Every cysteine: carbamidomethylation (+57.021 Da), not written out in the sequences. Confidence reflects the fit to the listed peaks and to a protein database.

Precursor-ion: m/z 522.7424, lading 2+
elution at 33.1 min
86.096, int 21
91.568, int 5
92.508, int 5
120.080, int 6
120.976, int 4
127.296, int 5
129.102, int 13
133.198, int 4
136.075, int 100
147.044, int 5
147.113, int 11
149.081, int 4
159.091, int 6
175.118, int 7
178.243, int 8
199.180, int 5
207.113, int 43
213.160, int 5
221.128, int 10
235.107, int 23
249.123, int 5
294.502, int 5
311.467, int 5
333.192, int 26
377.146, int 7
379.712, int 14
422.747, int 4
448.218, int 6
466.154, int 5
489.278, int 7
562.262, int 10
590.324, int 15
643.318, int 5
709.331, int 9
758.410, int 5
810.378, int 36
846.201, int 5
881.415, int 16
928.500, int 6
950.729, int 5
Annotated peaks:
147.113	y1+ +K
333.192	y2+ +W
448.218	y3+ +D
562.262	y4+ +N
709.331	y5+ +F
810.378	y6+ +T
881.415	y7+ +A
235.107	b2+ +YA
129.102	y1-H2O+
207.113	a2+
221.128	internal TF-CO
249.123	internal TF
377.146	internal FND
120.080	F immonium
136.075	Y immonium
159.091	W immonium
Best candidate: YATFNDWK (confidence 0.99)
Mods: none; Mass error: -1.0 ppm; Precursor neutral mass: 1043.470 Da

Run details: Sample species: Prevotella intermedia ATCC 25611 = DSM 20706. The sample: strain: ATCC 25611; medium: brain-heart infusion and tryptic soy broth with hemin, vitamin K and cysteine; time: 24 h growth. Digested with trypsin. Measured on Orbitrap Fusion Lumos.